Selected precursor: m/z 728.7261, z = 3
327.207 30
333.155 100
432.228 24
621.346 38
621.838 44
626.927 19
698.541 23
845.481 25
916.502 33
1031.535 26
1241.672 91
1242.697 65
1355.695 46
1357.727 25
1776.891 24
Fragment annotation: 333.155 [b3] | 1241.672 [y11] | 1355.695 [y12] | 621.346 [y11^2] | 916.502 [y8] | 1031.535 [y9] | 845.481 [y7] | 432.228 [b4]
Possible identities:
1. NAFVINVANPLDAMVFALHK (fairly confident)
Modified residues: none; Elemental formula: C101H158N26O26S; Calculated monoisotopic mass: 2183.1561 Da; Mass error: +0.2 ppm; Explained intensity: 62%; Protein: Malate dehydrogenase (mdh, Q6ZZC6); Species: Myxococcus xanthus; Neutral mass: 2183.156 Da; Specificity: one end was not made by the enzyme

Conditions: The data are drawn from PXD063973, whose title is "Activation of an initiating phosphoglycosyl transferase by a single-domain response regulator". Taxonomy: Myxococcus xanthus DK 1622. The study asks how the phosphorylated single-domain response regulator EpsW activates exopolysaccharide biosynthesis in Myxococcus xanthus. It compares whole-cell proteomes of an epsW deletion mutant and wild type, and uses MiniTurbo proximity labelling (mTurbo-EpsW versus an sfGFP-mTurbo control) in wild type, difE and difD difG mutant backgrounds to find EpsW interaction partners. The sample: strain: DK1622 background; material: cells. The sample was digested using trypsin. Instrument: Orbitrap Exploris 480 (fragmentation by HCD).